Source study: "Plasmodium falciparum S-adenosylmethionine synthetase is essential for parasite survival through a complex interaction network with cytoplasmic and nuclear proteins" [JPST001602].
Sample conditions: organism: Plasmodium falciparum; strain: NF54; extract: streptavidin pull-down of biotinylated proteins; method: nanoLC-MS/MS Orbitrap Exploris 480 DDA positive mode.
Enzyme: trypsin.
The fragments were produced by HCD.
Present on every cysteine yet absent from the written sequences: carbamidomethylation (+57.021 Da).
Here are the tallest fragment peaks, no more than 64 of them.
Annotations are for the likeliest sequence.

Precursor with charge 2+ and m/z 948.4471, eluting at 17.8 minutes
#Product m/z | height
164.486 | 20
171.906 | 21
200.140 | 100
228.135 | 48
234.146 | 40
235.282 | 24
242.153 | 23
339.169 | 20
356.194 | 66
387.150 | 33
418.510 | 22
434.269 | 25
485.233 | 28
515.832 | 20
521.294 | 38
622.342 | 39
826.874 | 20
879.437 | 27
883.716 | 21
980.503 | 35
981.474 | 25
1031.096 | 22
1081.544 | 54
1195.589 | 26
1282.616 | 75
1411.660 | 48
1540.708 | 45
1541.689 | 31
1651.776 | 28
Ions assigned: 234.146 [y2], 434.269 [y4], 521.294 [y5], 622.342 [y6], 879.437 [y8], 980.503 [y9], 1081.544 [y10], 1195.589 [y11], 1282.616 [y12], 1411.660 [y13], 1540.708 [y14], 228.135 [b2], 356.194 [b3], 485.233 [b4], 339.169 [b3-NH3], 200.140 [a2], 242.153 [internal LQ], 387.150 [internal QEE]
Candidate sequences: {"NLQEESNTTEQTSSLSK": 0.99}
Modified residues: none | Formula: C75H126N22O35 | Monoisotopic mass: 1894.8756 Da | Precursor mass error: +2.1 ppm | Intensity explained: 75% | Cleavages seen: 12 of 16 | Neutral mass: 1894.880 Da